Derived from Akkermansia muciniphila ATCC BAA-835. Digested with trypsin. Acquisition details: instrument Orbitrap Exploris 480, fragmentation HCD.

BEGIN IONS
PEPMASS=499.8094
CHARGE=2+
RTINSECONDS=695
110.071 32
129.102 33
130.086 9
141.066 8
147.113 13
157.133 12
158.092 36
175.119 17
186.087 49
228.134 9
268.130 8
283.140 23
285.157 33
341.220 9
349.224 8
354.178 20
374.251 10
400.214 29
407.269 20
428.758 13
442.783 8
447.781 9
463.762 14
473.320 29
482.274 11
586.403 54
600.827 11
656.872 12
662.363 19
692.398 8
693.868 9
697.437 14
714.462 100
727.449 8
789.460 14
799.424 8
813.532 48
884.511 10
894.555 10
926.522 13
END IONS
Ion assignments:
y1-H2O	129.102
y1-NH3	130.086
y1	147.113
a2	158.092
b2	186.087
int(VQ)	228.134
b3-NH3	268.130
b3	285.157
int(VQL)	341.220
y6-NH3++	349.224
y3	374.251
y7++	407.269
y4	473.320
y5	586.403
y6-NH3	697.437
y6	714.462
y7	813.532
Best match: NAVQLVARK
Confidence: confident, 99%
Modified residues: none; Intensity explained: 60%; Bonds covered: 6 of 8; Source protein: TPM domain-containing protein (Amuc_1024, B2UQW5); Location: 172-180; Protein's organism: Akkermansia muciniphila; Observed mass: 997.604 Da